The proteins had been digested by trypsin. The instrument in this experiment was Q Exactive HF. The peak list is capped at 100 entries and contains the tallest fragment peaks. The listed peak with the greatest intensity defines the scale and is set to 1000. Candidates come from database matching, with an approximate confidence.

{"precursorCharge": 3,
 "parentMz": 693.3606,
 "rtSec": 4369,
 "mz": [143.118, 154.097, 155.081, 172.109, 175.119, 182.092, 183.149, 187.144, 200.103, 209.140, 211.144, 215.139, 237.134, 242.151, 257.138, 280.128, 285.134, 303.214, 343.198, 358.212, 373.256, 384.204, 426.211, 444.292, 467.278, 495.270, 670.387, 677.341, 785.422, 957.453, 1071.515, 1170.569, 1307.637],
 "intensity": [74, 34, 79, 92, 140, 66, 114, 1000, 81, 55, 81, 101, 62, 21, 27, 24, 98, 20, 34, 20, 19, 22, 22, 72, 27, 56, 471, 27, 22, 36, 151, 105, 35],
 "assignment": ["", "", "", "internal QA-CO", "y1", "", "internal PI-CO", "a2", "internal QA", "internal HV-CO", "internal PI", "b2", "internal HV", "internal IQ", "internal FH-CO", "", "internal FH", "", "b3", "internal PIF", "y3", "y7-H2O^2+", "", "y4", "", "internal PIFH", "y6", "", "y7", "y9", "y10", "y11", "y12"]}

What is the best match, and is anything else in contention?
TIQAPIFHVNGDDPEAVVR (99%)

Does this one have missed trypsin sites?
Count: 0.

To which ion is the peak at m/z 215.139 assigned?
You are looking at b2 at m/z 215.139, which corresponds to the first 2 residues (TI), charge 1+.

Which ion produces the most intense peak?
The peak at m/z 187.144 belongs to a2, i.e. the first 2 residues (TI), charge 1+, minus CO.

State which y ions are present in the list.
y1, y3, y4, y6, y7, y9, y10, y11 and y12.